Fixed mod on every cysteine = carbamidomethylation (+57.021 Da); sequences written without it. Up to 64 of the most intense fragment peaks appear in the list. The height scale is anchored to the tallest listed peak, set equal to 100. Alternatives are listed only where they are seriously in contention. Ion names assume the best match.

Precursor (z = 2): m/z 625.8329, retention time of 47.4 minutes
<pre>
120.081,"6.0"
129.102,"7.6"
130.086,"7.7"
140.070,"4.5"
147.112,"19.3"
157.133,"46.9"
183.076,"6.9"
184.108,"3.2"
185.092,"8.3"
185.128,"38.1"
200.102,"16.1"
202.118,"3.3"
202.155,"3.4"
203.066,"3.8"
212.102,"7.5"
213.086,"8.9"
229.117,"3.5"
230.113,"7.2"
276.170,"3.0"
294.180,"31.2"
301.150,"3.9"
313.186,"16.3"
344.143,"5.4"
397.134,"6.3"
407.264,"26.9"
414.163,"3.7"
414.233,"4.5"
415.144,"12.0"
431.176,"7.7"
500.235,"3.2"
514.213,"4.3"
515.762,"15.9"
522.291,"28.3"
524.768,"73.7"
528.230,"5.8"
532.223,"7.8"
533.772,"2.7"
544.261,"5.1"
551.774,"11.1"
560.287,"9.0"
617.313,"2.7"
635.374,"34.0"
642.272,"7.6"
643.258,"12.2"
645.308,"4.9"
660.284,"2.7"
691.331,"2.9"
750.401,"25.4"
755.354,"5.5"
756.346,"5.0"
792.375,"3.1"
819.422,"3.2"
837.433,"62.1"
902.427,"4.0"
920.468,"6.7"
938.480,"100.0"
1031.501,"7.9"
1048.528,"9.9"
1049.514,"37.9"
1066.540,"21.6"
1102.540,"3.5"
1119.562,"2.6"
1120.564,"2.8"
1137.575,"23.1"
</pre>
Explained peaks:
* 147.112 = y1 +K
* 294.180 = y2 +F
* 407.264 = y3 +L
* 522.291 = y4 +D
* 635.374 = y5 +L
* 750.401 = y6 +D
* 837.433 = y7 +S
* 938.480 = y8 +T
* 1066.540 = y9 +Q
* 533.772 = y9²⁺
* 1137.575 = y10 +A
* 185.128 = b2 +LA
* 313.186 = b3 +Q
* 414.233 = b4 +T
* 129.102 = y1-H2O
* 130.086 = y1-NH3
* 276.170 = y2-H2O
* 819.422 = y7-H2O
* 920.468 = y8-H2O
* 1048.528 = y9-H2O
* 1049.514 = y9-NH3
* 524.768 = y9-H2O²⁺
* 1119.562 = y10-H2O
* 560.287 = y10-H2O²⁺
* 157.133 = a2
* 200.102 = internal AQ
* 202.118 = internal QT-CO
* 203.066 = internal SD
* 212.102 = internal QT-H2O
* 229.117 = internal DL
* 230.113 = internal QT
* 301.150 = internal AQT
* 344.143 = internal DLD
* 431.176 = internal SDLD
* 120.081 = imm. F
* 1120.564 = y10-H2O iso1
Suggested sequence: LAQTSDLDLFK - 99%
Modifications: none; Theoretical neutral mass: 1249.6554 Da; Precursor error: -3.3 ppm; Share of listed intensity explained: 80%; Bond coverage: 10 of 10; Taxon: Homo sapiens; Precursor neutral mass: 1249.651 Da

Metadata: Material from Homo sapiens was analysed. The method of fragmentation was HCD.